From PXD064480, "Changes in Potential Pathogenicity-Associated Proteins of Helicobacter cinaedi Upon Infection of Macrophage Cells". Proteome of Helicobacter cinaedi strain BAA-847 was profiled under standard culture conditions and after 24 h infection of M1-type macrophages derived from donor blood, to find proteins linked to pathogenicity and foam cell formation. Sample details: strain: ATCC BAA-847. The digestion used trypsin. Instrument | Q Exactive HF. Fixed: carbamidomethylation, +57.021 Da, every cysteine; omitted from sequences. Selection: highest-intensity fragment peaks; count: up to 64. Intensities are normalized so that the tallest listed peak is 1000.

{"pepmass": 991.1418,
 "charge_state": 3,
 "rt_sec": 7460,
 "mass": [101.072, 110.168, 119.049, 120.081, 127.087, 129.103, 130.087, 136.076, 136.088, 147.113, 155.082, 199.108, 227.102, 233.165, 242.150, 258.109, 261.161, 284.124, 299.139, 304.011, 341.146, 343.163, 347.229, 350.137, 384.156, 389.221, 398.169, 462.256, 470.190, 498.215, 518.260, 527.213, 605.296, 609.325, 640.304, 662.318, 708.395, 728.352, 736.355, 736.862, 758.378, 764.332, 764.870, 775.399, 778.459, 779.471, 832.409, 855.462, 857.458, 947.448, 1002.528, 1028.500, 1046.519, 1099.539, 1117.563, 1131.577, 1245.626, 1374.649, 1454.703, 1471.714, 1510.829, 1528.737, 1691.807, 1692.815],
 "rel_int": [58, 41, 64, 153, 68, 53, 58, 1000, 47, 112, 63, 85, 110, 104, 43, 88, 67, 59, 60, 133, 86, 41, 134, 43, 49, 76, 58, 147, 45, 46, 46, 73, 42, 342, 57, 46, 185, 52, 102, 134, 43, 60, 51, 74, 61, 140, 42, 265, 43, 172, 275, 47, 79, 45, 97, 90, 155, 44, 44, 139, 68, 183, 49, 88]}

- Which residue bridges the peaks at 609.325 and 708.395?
  A difference of 99.070 is observed; it matches valine (V), residue mass 99.068.

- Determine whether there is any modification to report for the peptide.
  Nope.

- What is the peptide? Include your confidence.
  FLQESGIGDVAYYGPENEFFVFDSIK
Certainty: 99%
Could also be: nothing close

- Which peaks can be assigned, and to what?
  101.072 → imm. Q
120.081 → imm. F
127.087 → int(GP-CO)
129.103 → y1-H2O
130.087 → y1-NH3
136.076 → imm. Y
147.113 → y1
155.082 → int(GP)
199.108 → int(PE-CO)
227.102 → int(PE)
233.165 → a2
242.150 → int(LQ)
258.109 → int(QE)
261.161 → b2
284.124 → int(GPE)
341.146 → int(PEN)
343.163 → int(GIGD)
347.229 → y3
350.137 → int(FDS)
384.156 → int(YYG)
389.221 → b3
398.169 → int(AYY)
462.256 → y4
470.190 → int(PENE)
518.260 → b4
605.296 → b5
609.325 → y5
662.318 → b6
708.395 → y6
736.355 → y12++
736.862 → y12++ 13C
758.378 → b7-NH3
764.332 → int(PENEFF)
764.870 → y13++
775.399 → b7
855.462 → y7
947.448 → b9
1002.528 → y8
1028.500 → b10-H2O
1046.519 → b10
1099.539 → b11-H2O
1117.563 → b11
1131.577 → y9
1245.626 → y10
1374.649 → y11
1454.703 → y12-NH3
1471.714 → y12
1528.737 → y13
1691.807 → y14
1692.815 → y14 13C

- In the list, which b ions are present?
  b2, b3, b4, b5, b6, b7, b9, b10 and b11.

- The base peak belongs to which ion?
  The annotation at m/z 136.076 is imm. Y, which stands for the immonium ion of tyrosine.

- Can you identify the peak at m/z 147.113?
  That peak, m/z 147.113, is y1: the last residue (K), charge 1+.

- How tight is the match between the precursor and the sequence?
  Using the theoretical m/z of 991.1394, one obtains an error of +2.4 ppm.